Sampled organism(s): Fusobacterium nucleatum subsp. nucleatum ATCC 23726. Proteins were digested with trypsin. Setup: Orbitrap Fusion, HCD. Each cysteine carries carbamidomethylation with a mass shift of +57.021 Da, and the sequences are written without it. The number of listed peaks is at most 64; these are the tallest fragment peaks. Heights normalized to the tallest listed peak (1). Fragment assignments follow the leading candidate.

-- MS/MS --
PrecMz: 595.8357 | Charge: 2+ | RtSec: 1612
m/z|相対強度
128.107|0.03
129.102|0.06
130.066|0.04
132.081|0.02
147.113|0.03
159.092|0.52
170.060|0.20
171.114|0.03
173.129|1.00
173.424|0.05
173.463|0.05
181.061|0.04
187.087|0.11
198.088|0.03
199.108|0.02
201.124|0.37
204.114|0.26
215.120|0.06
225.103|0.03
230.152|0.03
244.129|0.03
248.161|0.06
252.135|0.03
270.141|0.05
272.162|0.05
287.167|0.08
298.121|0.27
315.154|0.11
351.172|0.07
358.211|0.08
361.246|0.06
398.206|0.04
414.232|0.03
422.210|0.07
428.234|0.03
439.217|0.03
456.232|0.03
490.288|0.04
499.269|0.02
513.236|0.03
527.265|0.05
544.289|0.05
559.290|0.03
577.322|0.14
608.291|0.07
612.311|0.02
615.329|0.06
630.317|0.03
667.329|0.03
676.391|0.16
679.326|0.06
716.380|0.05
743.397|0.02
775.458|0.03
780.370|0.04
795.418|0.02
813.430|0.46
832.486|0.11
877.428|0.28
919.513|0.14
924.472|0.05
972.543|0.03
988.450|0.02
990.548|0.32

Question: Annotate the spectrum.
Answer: 147.11 = y1 +K | 248.16 = y2 +T | 361.25 = y3 +I | 490.29 = y4 +E | 577.32 = y5 +S | 676.39 = y6 +V | 775.46 = y7 +V | 832.49 = y8 +G | 919.51 = y9 +S | 990.55 = y10 +A | 201.12 = b2 +TV | 272.16 = b3 +A | 129.10 = y1-H2O | 230.15 = y2-H2O | 972.54 = y10-H2O | 398.21 = b5-H2O | 173.13 = a2 | 171.11 = internal VA | 244.13 = internal SGV

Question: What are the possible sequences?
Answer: TVASGVVSEITK [firm]
Probable second peptide in the scan: WQPTAWAGM(+15.99)K (2+), giving 351.17 = y3 | 422.21 = y4 | 608.29 = y5 | 679.33 = y6 | 780.37 = y7 | 877.43 = y8